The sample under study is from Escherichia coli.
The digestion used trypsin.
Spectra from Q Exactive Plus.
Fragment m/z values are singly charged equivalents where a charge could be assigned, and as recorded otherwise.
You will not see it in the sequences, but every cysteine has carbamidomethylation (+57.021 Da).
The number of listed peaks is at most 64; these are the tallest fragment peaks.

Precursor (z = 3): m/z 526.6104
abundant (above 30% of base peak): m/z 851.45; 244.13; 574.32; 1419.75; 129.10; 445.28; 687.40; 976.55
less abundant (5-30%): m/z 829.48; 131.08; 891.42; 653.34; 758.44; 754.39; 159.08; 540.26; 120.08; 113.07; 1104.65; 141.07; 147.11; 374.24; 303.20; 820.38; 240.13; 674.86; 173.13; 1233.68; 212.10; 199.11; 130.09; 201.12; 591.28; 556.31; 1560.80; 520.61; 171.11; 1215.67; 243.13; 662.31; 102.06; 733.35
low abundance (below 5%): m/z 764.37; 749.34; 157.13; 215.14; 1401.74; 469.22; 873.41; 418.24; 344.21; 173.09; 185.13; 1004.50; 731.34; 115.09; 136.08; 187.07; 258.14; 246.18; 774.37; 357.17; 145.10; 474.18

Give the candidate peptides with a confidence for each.
GTADEKFAALEAAGVK [secure, 99%]

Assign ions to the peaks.
mz,ion
102.06,imm E
120.08,imm F
129.10,y(1)-H2O
130.09,y(1)-NH3
131.08,a(2)
141.07,b(2)-H2O
145.10,internal TA-CO
147.11,y(1)
157.13,internal AL-CO
159.08,b(2)
173.09,internal TA
185.13,internal AL
187.07,internal AD
212.10,b(3)-H2O
215.14,internal LE-CO
240.13,internal EK-H2O
243.13,internal LE
246.18,y(2)
258.14,internal EK
303.20,y(3)
344.21,y(7)++
374.24,y(4)
418.24,internal KFAA
445.28,y(5)
474.18,b(5)
520.61,prec-H2O+++
556.31,y(6)-H2O
574.32,y(6)
674.86,y(13)++
687.40,y(7)
731.34,b(7)-H2O
749.34,b(7)
758.44,y(8)
820.38,b(8)
829.48,y(9)
873.41,b(9)-H2O
891.42,b(9)
976.55,y(10)
1004.50,b(10)
1104.65,y(11)
1215.67,y(12)-H2O
1233.68,y(12)
1401.74,y(14)-H2O
1419.75,y(14)